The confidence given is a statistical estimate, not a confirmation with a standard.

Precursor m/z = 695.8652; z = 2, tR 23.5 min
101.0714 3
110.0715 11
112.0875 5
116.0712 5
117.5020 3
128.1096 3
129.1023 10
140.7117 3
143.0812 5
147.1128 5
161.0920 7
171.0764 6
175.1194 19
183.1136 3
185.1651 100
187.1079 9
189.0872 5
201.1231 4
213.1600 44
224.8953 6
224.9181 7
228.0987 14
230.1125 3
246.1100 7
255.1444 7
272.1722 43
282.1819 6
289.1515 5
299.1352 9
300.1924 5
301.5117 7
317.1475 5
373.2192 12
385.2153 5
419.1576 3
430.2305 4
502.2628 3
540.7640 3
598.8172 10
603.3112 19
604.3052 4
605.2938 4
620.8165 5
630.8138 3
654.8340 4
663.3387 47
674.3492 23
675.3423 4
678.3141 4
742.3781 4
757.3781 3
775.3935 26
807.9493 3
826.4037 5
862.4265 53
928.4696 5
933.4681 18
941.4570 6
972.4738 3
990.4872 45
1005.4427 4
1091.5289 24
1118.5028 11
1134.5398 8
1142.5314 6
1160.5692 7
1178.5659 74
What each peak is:
m/z 175.12: y1
m/z 272.17: y2
m/z 373.22: y3
m/z 502.26: y4
m/z 603.31: y5
m/z 674.35: y6
m/z 775.39: y7
m/z 862.43: y8
m/z 933.47: y9
m/z 990.49: y10
m/z 1091.53: y11
m/z 1178.57: y12
m/z 213.16: b2
m/z 300.19: b3
m/z 255.14: y2-NH3
m/z 757.38: y7-H2O
m/z 972.47: y10-H2O
m/z 630.81: y13-NH3++
m/z 282.18: b3-H2O
m/z 185.17: a2
m/z 161.09: internal-ST-CO
m/z 171.08: internal-ST-H2O
m/z 187.11: internal-VS
m/z 189.09: internal-ST
m/z 228.10: internal-STG-H2O
m/z 230.11: internal-TGA
m/z 246.11: internal-STG
m/z 317.15: internal-STGA
m/z 112.09: imm R-NH3
ID: LVSTGASTATETPR - 0.99
Modifications: none | Formula: C57H99N17O23 | Calculated mass: 1389.7100 Da | Precursor error: +4.2 ppm | Share of listed intensity explained: 71%

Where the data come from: Sample from Streptomyces peucetius subsp. caesius. The protease here was trypsin. How were the spectra acquired? On Q Exactive HF, using HCD.